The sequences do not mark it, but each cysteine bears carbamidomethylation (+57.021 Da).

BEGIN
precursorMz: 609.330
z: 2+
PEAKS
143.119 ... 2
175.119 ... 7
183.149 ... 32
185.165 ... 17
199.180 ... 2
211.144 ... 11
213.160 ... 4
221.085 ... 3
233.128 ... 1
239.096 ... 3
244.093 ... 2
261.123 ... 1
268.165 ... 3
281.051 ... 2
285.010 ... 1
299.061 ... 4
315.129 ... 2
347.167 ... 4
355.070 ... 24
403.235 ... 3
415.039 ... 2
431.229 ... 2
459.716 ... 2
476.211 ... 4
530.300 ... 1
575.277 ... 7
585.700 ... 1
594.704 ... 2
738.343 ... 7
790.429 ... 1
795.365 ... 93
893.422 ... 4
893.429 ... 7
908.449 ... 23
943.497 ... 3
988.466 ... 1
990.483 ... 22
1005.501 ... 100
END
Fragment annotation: 175.119 y1 +R; 347.167 y3 +GD; 476.211 y4 +E; 575.277 y5 +V; 738.343 y6 +Y; 795.365 y7 +G; 908.449 y8 +I; 1005.501 y9 +P; 213.160 b2 +VI; 988.466 y9-NH3; 185.165 a2; 183.149 IP-CO internal; 211.144 IP internal; 268.165 PIG internal; 431.229 PIGY internal; 530.300 PIGYV internal
Leading candidate: VIPIGYVEGDR
ID confidence: near certain
Cleavages seen: 8 of 10; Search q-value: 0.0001; Protein's organism: Trichoplusia ni

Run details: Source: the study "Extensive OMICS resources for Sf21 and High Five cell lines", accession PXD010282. Species listed for the study: Spodoptera frugiperda and Trichoplusia ni. Conditions of this sample: strain: High Five; material: cells; extract: tryptic peptides, high pH reversed-phase prefractionated; method: MaxQuant Andromeda peak list, HCD FTMS. The digestion used trypsin. Where isotope peaks gave a fragment's charge, it was converted to its singly charged m/z.